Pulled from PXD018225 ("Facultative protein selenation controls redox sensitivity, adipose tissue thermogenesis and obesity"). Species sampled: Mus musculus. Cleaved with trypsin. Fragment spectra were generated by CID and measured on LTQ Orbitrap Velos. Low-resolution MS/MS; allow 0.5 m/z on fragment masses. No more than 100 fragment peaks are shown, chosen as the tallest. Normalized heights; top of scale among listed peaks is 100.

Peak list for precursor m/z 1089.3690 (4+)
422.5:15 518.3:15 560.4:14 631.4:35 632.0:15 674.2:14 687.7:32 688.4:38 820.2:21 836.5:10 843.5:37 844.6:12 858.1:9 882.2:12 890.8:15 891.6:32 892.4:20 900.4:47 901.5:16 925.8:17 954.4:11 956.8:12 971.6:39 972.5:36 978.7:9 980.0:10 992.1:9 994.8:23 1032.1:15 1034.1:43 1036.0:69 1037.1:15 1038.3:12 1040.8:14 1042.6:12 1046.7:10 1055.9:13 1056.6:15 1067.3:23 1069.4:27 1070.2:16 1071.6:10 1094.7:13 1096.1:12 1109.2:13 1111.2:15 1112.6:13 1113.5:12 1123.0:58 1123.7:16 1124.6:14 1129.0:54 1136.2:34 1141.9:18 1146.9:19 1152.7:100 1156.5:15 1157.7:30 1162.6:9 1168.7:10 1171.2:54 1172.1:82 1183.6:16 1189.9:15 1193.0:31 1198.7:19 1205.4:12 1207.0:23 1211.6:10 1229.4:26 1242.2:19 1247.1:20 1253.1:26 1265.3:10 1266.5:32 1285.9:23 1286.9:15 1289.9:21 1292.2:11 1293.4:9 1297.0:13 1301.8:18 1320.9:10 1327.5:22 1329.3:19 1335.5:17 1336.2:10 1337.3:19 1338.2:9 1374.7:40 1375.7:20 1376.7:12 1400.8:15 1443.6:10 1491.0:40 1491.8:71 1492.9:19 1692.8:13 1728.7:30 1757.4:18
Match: [TMT6plex]-K[TMT6plex]QGFDLNIPGGEIDTSLK[TMT6plex]APDVDVSVAGPDAALK[TMT6plex]
Certainty: 99%
Next best: none
Modified residues: a TMT 6/10/11-plex tag on the N-terminus, a TMT 6/10/11-plex tag on K1, a TMT 6/10/11-plex tag on K18 and a TMT 6/10/11-plex tag on K34 | Chemical formula: C183[13C]16H325N43[15N]4O60 | Intensity explained: 27% | Bond coverage: 12 of 33 | Stretches of unproven order: K1-I8, P9-E12, I13-D14, K18-V24, S25-V26, P29-D30, A32-K34
Peaks accounted for: 560.4 (y3) | 631.4 (y4) | 843.5 (y6) | 900.4 (y7) | 971.6 (y8) | 1157.7 (y10) | 1056.6 (y17 2+) | 1112.6 (y18 2+) | 1156.5 (y19 2+) | 1207.0 (y20 2+) | 1320.9 (y22 2+) | 1491.0 (y26 2+) | 1374.7 (b8) | 688.4 (b8 2+) | 858.1 (b12 2+) | 1123.0 (b17 2+) | 1129.0 (b26 3+) | 1292.2 (b18-H2O 2+) | 891.6 (b19 3+ or a4) | 844.6 (y6 M+1) | 1375.7 (b8 M+1)